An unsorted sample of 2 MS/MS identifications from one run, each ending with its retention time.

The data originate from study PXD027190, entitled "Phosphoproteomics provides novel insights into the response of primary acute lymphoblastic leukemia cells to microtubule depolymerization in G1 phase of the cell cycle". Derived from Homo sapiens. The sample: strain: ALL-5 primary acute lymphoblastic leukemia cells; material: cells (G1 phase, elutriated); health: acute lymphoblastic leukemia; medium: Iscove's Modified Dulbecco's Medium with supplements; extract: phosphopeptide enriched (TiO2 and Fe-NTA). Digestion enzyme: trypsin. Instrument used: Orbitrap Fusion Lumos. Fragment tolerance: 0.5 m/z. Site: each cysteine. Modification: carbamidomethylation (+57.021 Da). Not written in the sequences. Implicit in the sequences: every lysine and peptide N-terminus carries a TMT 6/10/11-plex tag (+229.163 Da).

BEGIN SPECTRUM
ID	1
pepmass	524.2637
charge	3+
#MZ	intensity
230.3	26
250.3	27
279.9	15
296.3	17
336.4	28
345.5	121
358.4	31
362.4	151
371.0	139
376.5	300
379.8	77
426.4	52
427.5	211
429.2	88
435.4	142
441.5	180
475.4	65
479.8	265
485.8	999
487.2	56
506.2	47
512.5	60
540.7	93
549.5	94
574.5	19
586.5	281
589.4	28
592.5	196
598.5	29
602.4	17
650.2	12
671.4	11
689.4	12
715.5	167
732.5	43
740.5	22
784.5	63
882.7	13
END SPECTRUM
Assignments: 376.5 -> y1; 586.5 -> b3; 592.5 -> y3; 441.5 -> b6-H3PO4++; 715.5 -> b4; 345.5 -> y4++; 549.5 -> b8-H3PO4++; 540.7 -> b7++; 429.2 -> y5++; 379.8 -> y5-H3PO4++; 784.5 -> b5-H3PO4; 589.4 -> b8-H2O++; 336.4 -> y4-H2O++
Match: QEVES(+79.97)PTDK (confidence 99%)
RT (min): 17.1

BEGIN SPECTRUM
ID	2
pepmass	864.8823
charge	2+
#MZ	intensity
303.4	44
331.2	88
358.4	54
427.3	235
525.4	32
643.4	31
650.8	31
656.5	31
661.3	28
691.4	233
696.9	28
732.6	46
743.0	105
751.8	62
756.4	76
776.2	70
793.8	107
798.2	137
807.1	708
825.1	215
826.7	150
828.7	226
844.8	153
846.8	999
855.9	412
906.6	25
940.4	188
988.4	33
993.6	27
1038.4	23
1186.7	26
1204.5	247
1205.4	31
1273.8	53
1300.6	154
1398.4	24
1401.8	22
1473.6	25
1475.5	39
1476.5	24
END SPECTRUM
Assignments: 855.9 -> prec-H2O++; 691.4 -> y5; 940.4 -> b7-H3PO4; 1300.6 -> y11-H3PO4; 743.0 -> b11-H3PO4++; 331.2 -> b1; 756.4 -> b5; 988.4 -> y8-H3PO4; 650.8 -> y11-H3PO4++; 643.4 -> b4; 906.6 -> b6-NH3; 1038.4 -> b7
Match: TPSQLS(+79.97)DNNCRQ (confidence 99%)
RT (min): 15.3